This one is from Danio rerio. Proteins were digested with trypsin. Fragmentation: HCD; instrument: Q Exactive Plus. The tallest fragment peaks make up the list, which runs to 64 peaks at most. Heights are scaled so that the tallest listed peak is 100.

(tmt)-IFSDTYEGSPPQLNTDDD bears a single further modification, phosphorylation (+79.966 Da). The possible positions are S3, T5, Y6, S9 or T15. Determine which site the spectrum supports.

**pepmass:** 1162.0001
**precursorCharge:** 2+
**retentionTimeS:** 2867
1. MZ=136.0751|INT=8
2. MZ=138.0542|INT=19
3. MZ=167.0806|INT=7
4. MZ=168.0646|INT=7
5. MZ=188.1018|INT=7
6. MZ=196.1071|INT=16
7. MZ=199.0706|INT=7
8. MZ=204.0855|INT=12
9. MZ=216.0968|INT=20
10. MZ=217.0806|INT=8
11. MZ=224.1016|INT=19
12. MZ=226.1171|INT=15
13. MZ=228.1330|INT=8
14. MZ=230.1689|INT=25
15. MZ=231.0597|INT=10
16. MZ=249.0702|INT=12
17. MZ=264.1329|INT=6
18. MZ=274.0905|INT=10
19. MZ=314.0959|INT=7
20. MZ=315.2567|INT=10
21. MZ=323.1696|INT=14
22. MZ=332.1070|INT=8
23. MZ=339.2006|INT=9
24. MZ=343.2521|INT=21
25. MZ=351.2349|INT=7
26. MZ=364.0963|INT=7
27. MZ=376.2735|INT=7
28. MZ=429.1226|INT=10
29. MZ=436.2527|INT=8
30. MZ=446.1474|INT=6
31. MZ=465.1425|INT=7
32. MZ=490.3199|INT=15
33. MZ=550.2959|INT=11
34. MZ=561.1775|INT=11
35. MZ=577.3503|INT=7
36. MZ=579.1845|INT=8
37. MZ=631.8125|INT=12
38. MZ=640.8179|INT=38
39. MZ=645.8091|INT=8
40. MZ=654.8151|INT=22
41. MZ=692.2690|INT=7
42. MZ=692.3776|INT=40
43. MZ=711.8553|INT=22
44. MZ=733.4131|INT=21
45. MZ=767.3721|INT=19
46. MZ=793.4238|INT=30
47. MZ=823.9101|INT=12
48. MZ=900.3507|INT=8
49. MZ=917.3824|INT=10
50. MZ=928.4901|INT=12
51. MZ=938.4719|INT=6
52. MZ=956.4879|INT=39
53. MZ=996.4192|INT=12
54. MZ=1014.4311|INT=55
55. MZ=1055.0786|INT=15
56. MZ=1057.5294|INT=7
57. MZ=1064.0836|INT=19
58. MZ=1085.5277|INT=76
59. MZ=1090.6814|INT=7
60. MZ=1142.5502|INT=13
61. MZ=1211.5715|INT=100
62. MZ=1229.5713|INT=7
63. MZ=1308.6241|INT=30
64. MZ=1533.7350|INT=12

Placement on S9 fits b_6 at 956.4879, b_7 at 1085.5277 and b_8 at 1142.5502; placement on Y6 does not. Judged by b_5 at 793.4238, b_6 at 956.4879 and b_7 at 1085.5277, the fit is to S9 and not to T5. Ion evidence (b_4 at 692.3776, b_6 at 956.4879 and b_7 at 1085.5277) fits S9, not S3. (tmt)-IFSDTYEGS(ph)PPQLNTDDD, with S9 as the site.

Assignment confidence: 0.99
Peaks accounted for:
  1211.5715 b_9-H3PO4
  1085.5277 b_7
  1014.4311 y_9
  692.3776 b_4
  956.4879 b_6
  1308.6241 b_10-H3PO4
  793.4238 b_5
  230.1689 tag ion
  343.2521 b_1
  216.0968 NT internal
  226.1171 PQ internal
  490.3199 b_2
  323.1696 PPQ internal
  1142.5502 b_8
  249.0702 y_2
  996.4192 y_9-H2O
  1533.7350 b_12-H3PO4
  928.4901 a_6
  561.1775 y_5-H2O
  550.2959 PPQLN internal
  231.0597 y_2-H2O
  315.2567 a_1
  917.3824 y_8
  339.2006 PQL internal
  332.1070 TDD internal
  436.2527 PPQL internal
  217.0806 DT internal
  900.3507 y_8-NH3
  136.0751 imm Y
  579.1845 y_5
  228.1330 LN internal
  314.0959 TDD-H2O internal
  692.2690 y_6
  188.1018 NT-CO internal
  364.0963 y_3
  465.1425 y_4
  1057.5294 a_7
  199.0706 DT-H2O internal
  577.3503 b_3
  938.4719 b_6-H2O
  446.1474 NTDD internal